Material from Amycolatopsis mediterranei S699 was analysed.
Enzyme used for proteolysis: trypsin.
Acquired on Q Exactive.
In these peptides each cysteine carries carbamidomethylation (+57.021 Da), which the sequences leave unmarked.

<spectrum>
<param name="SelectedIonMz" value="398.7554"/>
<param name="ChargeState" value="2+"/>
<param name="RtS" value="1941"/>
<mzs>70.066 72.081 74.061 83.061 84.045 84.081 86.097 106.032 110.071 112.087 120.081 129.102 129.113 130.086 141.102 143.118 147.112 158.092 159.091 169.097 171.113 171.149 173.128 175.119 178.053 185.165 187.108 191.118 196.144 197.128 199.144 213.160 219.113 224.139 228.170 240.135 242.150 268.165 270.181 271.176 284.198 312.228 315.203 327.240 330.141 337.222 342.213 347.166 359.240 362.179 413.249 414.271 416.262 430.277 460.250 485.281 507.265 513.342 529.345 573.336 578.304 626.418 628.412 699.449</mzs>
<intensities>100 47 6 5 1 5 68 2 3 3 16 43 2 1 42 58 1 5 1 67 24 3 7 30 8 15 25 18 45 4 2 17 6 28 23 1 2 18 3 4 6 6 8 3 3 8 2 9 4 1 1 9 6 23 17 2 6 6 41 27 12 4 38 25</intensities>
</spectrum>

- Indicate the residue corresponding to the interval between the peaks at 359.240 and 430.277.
  A residue mass of 71.037, that of alanine (A), matches the observed gap of 71.037.

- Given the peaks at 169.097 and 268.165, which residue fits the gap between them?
  The spacing comes out at 99.068. That corresponds to valine (V), residue mass 99.068.

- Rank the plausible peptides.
  * PAVVAALR, 0.99

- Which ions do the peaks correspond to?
  70.066: imm. P; 72.081: imm. V; 86.097: imm. L/I; 112.087: imm. R-NH3; 129.113: imm. R; 141.102: a2; 143.118: int AV-CO; 158.092: y1-NH3; 169.097: b2; 171.113: int AV; 171.149: int VV-CO; 175.119: y1; 199.144: int VV; 242.150: int VAA; 268.165: b3; 270.181: int AVV; 271.176: y2-NH3; 342.213: y3-NH3; 359.240: y3; 413.249: y4-NH3; 430.277: y4; 529.345: y5; 628.412: y6; 699.449: y7

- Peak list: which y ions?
  y1, y3, y4, y5, y6 and y7.

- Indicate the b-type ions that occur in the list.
  b2 and b3.

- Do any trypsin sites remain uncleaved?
  It has none.